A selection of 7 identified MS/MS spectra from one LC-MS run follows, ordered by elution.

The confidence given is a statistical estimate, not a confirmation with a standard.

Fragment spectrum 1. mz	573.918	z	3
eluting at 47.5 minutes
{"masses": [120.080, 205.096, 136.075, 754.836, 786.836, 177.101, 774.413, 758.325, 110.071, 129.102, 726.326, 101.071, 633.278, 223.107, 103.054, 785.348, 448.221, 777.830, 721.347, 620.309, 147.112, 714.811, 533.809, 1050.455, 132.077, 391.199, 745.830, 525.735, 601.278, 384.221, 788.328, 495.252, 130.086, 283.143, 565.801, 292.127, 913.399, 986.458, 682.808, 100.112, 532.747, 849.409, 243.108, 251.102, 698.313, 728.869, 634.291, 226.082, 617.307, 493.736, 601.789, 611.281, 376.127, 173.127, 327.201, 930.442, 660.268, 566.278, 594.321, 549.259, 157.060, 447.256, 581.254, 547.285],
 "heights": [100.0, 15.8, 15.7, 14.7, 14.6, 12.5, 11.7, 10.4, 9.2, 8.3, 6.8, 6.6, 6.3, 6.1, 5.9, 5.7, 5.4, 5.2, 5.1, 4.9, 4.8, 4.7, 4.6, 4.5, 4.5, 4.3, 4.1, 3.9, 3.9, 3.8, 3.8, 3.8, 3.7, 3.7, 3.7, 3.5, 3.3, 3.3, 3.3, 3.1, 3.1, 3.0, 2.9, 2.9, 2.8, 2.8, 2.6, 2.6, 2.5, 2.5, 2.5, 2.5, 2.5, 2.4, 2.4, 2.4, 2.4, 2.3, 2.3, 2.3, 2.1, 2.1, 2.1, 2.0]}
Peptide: FGSYSQHQSSYGPM[Oxidation]K
Est. probability: 0.99
Cleavages seen: 12 of 14
From protein: Heterogeneous nuclear ribonucleoprotein A0 (HNRNPA0, Q13151)
Order not shown by the fragments: S5-Q6, P13-M14
Fragment matches:
* 101.071 = Imm-Q
* 110.071 = Imm-H
* 120.080 = Imm-F
* 129.102 = y1-H2O
* 130.086 = y1-NH3
* 136.075 = Imm-Y
* 147.112 = y1
* 177.101 = a2
* 205.096 = b2
* 223.107 = internal SY-CO
* 251.102 = internal SY
* 292.127 = b3
* 327.201 = y3-CH4SO
* 384.221 = y4-CH4SO
* 391.199 = y3
* 448.221 = y4
* 493.736 = y9-CH4SO^2
* 525.735 = y9^2
* 547.285 = y5-CH4SO
* 581.254 = y10-NH3^2
* 601.278 = y11-CH4SO^2
* 611.281 = y5
* 633.278 = y11^2
* 682.808 = y12-CH4SO^2
* 698.313 = y6
* 714.811 = y12^2
* 721.347 = y7-CH4SO
* 726.326 = y13-CH4SO^2
* 754.836 = y14-CH4SO^2
* 758.325 = y13^2
* 777.830 = y14-H2O^2
* 785.348 = y7
* 786.836 = y14^2
* 849.409 = y8-CH4SO
* 913.399 = y8
* 986.458 = y9-CH4SO
* 1050.455 = y9

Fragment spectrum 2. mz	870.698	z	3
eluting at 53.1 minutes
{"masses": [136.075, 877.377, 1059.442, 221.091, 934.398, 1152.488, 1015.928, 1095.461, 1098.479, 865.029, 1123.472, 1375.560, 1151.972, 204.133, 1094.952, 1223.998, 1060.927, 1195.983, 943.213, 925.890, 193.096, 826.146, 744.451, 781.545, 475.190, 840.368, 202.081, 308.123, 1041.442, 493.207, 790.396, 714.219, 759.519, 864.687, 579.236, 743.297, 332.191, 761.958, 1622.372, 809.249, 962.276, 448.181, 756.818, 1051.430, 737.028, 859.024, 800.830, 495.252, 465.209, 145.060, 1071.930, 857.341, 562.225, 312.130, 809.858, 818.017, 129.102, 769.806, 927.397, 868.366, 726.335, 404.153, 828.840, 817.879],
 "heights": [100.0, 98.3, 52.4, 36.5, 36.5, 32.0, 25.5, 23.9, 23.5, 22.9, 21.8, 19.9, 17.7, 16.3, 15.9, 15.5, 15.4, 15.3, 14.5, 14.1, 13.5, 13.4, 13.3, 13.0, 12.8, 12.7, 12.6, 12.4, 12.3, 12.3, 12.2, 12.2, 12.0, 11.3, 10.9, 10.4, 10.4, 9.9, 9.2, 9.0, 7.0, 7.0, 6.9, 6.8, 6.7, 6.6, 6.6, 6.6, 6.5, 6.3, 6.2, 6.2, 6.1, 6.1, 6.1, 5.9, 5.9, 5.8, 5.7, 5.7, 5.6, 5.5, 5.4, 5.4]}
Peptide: YGSGGASYNPGSHGGYGGGSGGGSSYQGK
Est. probability: 0.99
Cleavages seen: 19 of 28
From protein: Interleukin enhancer-binding factor 3 (ILF3, Q12906)
Order not shown by the fragments: G11-H13, G14-Y16, G23-S25, G28-K29
Fragment matches:
* 129.102 = y1-H2O
* 136.075 = Imm-Y
* 145.060 = internal GS
* 193.096 = a2
* 202.081 = internal GSG
* 204.133 = y2
* 221.091 = b2
* 308.123 = b3
* 332.191 = y3
* 404.153 = b5-H2O
* 465.209 = a6
* 475.190 = b6-H2O
* 493.207 = b6
* 495.252 = y4
* 562.225 = b7-H2O
* 726.335 = y7
* 743.297 = b8
* 756.818 = b16^2
* 828.840 = y19^2
* 840.368 = y9
* 857.341 = b9
* 864.687 = precursor-H2O^3
* 865.029 = precursor-NH3^3
* 868.366 = y20-H2O^2
* 877.377 = y20^2
* 925.890 = y21-NH3^2
* 927.397 = y10
* 934.398 = y21^2
* 1015.928 = y22^2
* 1041.442 = y12
* 1059.442 = y23^2
* 1094.952 = y24^2
* 1095.461 = y24^2 13C
* 1098.479 = y13
* 1123.472 = y25^2
* 1151.972 = y26^2
* 1223.998 = y28^2
* 1375.560 = y16

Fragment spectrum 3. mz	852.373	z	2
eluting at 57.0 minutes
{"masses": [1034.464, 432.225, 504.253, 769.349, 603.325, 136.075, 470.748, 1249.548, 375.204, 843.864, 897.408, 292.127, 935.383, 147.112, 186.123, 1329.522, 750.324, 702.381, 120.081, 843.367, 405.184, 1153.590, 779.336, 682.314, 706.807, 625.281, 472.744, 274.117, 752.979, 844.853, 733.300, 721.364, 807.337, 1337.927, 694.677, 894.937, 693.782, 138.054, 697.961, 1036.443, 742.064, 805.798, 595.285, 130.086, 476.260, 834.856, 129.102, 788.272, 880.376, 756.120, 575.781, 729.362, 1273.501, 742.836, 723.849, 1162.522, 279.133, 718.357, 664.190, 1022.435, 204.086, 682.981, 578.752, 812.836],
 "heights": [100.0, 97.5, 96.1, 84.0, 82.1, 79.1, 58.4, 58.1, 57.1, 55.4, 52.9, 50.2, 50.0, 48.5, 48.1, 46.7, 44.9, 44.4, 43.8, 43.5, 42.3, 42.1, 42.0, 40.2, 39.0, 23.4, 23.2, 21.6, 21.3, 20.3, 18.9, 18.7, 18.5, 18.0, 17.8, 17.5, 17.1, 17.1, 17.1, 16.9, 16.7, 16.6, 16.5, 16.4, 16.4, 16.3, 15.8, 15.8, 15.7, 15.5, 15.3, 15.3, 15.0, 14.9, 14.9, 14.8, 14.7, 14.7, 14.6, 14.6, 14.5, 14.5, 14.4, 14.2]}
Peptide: FGSYSQHQSSYGPMK
Est. probability: 0.99
Cleavages seen: 12 of 14
From protein: Heterogeneous nuclear ribonucleoprotein A0 (HNRNPA0, Q13151)
Order not shown by the fragments: F1-G2, P13-M14
Fragment matches:
* 120.081 = Imm-F
* 129.102 = y1-H2O
* 130.086 = y1-NH3
* 136.075 = Imm-Y
* 147.112 = y1
* 274.117 = b3-H2O
* 292.127 = b3
* 375.204 = y3
* 432.225 = y4
* 595.285 = y5
* 625.281 = y11^2
* 682.314 = y6
* 706.807 = y12^2
* 750.324 = y13^2
* 769.349 = y7
* 779.336 = a7
* 807.337 = b7
* 843.367 = precursor-H2O^2
* 843.864 = precursor-NH3^2
* 880.376 = y8-NH3
* 897.408 = y8
* 935.383 = b8
* 1022.435 = b9
* 1034.464 = y9
* 1162.522 = y10
* 1249.548 = y11

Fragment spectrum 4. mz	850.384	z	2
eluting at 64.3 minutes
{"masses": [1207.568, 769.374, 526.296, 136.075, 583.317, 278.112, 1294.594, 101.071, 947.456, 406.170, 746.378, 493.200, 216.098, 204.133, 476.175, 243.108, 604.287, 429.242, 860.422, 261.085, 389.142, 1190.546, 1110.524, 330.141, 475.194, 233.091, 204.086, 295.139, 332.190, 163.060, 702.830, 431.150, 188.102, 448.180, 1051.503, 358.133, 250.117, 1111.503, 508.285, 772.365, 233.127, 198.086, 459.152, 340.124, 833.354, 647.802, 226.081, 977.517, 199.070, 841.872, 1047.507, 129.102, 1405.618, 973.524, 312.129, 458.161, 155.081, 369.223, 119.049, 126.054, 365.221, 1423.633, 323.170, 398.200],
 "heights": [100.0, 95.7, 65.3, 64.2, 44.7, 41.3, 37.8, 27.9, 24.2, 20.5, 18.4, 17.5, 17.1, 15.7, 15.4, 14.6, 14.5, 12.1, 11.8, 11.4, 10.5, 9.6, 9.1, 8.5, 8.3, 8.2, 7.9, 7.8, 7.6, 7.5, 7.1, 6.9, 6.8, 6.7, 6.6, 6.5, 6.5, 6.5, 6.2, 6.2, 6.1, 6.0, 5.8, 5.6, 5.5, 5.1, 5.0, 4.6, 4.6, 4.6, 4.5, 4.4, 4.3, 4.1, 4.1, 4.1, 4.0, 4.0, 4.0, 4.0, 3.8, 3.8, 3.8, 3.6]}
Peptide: YNQSPYSNYGPPQGK
Est. probability: 0.99
Cleavages seen: 12 of 14
From protein: Interleukin enhancer-binding factor 3 (ILF3, Q12906)
Order not shown by the fragments: Y1-N2, G14-K15
Fragment matches:
* 101.071 = Imm-Q
* 129.102 = y1-H2O
* 136.075 = Imm-Y
* 155.081 = internal GP
* 188.102 = internal QS-CO
* 198.086 = internal QS-H2O
* 204.133 = y2
* 216.098 = internal QS
* 243.108 = internal NQ
* 250.117 = a2
* 261.085 = b2-NH3
* 278.112 = b2
* 312.129 = internal NQS-H2O
* 323.170 = internal PPQ
* 330.141 = internal NQS
* 332.190 = y3
* 389.142 = b3-NH3
* 406.170 = b3
* 429.242 = y4
* 475.194 = b4-H2O
* 476.175 = b4-NH3
* 493.200 = b4
* 526.296 = y5
* 583.317 = y6
* 604.287 = y11^2
* 647.802 = y12^2
* 702.830 = y13-H2O^2
* 746.378 = y7
* 841.872 = precursor-NH3^2
* 860.422 = y8
* 947.456 = y9
* 1110.524 = y10
* 1190.546 = y11-NH3
* 1207.568 = y11
* 1294.594 = y12
* 1405.618 = y13-NH3

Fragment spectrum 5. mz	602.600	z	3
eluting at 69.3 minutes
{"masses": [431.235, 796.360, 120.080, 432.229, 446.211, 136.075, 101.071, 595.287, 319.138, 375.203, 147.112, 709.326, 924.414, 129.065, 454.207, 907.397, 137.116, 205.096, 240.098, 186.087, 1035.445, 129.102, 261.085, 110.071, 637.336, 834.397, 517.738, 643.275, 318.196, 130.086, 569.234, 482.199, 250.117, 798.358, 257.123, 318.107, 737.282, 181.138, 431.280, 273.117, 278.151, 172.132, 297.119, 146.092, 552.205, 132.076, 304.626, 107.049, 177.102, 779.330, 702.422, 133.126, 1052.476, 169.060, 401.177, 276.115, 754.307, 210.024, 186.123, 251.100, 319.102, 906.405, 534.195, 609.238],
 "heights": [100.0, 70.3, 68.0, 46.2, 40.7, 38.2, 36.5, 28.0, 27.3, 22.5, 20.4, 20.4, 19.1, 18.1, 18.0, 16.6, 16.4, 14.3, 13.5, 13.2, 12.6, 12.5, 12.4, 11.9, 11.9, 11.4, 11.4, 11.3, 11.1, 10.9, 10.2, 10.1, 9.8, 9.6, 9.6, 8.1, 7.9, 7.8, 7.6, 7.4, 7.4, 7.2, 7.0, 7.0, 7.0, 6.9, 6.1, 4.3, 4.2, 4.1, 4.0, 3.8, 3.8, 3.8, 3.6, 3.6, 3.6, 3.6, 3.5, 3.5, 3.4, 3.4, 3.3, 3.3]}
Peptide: FGNYSGQQQSNYGPMK
Est. probability: 0.99
Cleavages seen: 13 of 15
From protein: Heterogeneous nuclear ribonucleoprotein A3 (HNRNPA3, P51991)
Order not shown by the fragments: F1-G2, G6-Q7
Fragment matches:
* 101.071 = Imm-Q
* 120.080 = Imm-F
* 129.102 = y1-H2O
* 130.086 = y1-NH3
* 136.075 = Imm-Y
* 147.112 = y1
* 177.102 = a2
* 186.087 = internal GQ
* 205.096 = b2
* 251.100 = internal YS
* 257.123 = internal QQ
* 273.117 = internal SGQ
* 278.151 = y2
* 319.138 = b3
* 375.203 = y3
* 401.177 = internal SGQQ
* 432.229 = y4
* 454.207 = a4
* 482.199 = b4
* 517.738 = y9-H2O^2
* 552.205 = b5-NH3
* 569.234 = b5
* 595.287 = y5
* 709.326 = y6
* 737.282 = b7-NH3
* 754.307 = b7
* 779.330 = y7-NH3
* 796.360 = y7
* 906.405 = y8-H2O
* 907.397 = y8-NH3
* 924.414 = y8
* 1035.445 = y9-NH3
* 1052.476 = y9

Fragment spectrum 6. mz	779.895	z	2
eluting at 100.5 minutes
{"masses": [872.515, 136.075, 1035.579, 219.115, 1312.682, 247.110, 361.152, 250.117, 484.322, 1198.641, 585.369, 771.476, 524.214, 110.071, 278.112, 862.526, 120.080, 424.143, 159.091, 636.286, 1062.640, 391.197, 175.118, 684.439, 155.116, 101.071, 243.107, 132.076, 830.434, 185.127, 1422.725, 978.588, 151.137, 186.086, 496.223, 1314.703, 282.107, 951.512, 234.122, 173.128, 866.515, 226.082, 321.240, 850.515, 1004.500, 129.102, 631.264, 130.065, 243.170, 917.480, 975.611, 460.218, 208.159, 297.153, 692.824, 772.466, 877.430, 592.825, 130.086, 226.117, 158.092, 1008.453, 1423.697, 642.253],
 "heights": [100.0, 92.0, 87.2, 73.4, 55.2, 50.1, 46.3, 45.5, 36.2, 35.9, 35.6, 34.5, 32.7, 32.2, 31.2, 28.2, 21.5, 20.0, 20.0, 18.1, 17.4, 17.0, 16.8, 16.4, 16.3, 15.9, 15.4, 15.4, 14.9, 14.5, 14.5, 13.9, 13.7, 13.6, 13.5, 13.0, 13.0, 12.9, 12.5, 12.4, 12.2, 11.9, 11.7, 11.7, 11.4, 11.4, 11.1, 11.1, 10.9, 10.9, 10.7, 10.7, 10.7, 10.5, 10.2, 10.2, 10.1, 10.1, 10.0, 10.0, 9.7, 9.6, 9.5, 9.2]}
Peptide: M[Oxidation]VNYYTSVTPVLR
Est. probability: 0.99
Cleavages seen: 9 of 12
From protein: Polypyrimidine tract-binding protein 1 (PTBP1, P26599)
Order not shown by the fragments: M1-V2, P10-L12
Fragment matches:
* 136.075 = Imm-Y
* 158.092 = y1-NH3
* 175.118 = y1
* 219.115 = a2
* 247.110 = b2
* 250.117 = internal NY-CO
* 278.112 = internal NY
* 297.153 = b3-CH4SO
* 361.152 = b3
* 460.218 = b4-CH4SO
* 484.322 = y4
* 496.223 = a4
* 524.214 = b4
* 585.369 = y5
* 684.439 = y6
* 771.476 = y7
* 872.515 = y8
* 1035.579 = y9
* 1198.641 = y10
* 1312.682 = y11

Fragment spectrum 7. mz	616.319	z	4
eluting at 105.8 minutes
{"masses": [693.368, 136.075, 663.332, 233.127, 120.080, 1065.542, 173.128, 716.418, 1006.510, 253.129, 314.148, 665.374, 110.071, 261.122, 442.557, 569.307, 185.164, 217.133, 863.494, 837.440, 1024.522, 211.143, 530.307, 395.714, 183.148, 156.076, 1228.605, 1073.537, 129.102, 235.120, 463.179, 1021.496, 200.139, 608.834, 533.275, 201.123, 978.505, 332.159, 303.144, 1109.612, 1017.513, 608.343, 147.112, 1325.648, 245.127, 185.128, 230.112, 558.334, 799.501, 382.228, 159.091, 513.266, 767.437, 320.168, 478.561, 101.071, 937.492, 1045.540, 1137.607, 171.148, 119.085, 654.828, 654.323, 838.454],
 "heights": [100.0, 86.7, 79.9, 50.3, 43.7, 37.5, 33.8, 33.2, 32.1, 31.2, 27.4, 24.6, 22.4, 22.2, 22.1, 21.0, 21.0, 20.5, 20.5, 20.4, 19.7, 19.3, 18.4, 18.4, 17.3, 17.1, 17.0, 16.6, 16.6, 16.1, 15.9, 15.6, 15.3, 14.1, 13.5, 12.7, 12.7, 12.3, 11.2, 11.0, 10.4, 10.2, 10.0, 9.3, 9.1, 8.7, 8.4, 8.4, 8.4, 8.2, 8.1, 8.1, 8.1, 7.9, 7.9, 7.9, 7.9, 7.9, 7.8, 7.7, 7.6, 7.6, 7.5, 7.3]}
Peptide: YRPLYPFSLPYSDFPRPLPH
Est. probability: 0.99
Cleavages seen: 13 of 19
From protein: Large ribosomal subunit protein uL4m (MRPL4, Q9BYD3)
Order not shown by the fragments: Y1-R2, P3-L4, D13-F14, P15-L18
Fragment matches:
* 110.071 = Imm-H
* 120.080 = Imm-F
* 136.075 = Imm-Y
* 156.076 = y1
* 173.128 = internal SL-CO
* 183.148 = internal PL-CO
* 201.123 = internal SL
* 211.143 = internal PL
* 217.133 = internal PF-CO
* 233.127 = internal YP-CO
* 235.120 = y2-H2O
* 245.127 = internal PF
* 253.129 = y2
* 261.122 = internal YP
* 303.144 = b2-NH3
* 314.148 = internal PFS-H2O
* 320.168 = b2
* 332.159 = internal PFS
* 395.714 = b6^2
* 442.557 = y11^3
* 463.179 = internal PYSD
* 530.307 = b4
* 533.275 = y9^2
* 569.307 = b9^2
* 654.323 = y11-H2O^2
* 654.828 = y11-H2O^2 13C
* 663.332 = y11^2
* 665.374 = a5
* 693.368 = b5
* 716.418 = y6
* 937.492 = b7
* 978.505 = y8
* 1006.510 = b8-H2O
* 1024.522 = b8
* 1065.542 = y9
* 1109.612 = a9
* 1137.607 = b9
* 1228.605 = y10
* 1325.648 = y11

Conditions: Organism of origin: Homo sapiens. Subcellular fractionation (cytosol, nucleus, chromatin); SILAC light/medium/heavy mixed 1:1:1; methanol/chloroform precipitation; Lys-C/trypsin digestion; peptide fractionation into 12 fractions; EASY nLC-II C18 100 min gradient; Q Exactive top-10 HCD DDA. Recorded for this sample: material: cultured cells; method: SILAC triplex (light, medium, heavy), Q Exactive HCD DDA; mixed cell types: embryonic stem cells, embryonic stem cell-derived MSC, bone marrow-derived MSC; extract: chromatin-bound protein fraction; fraction: 11. Fragmentation type: HCD.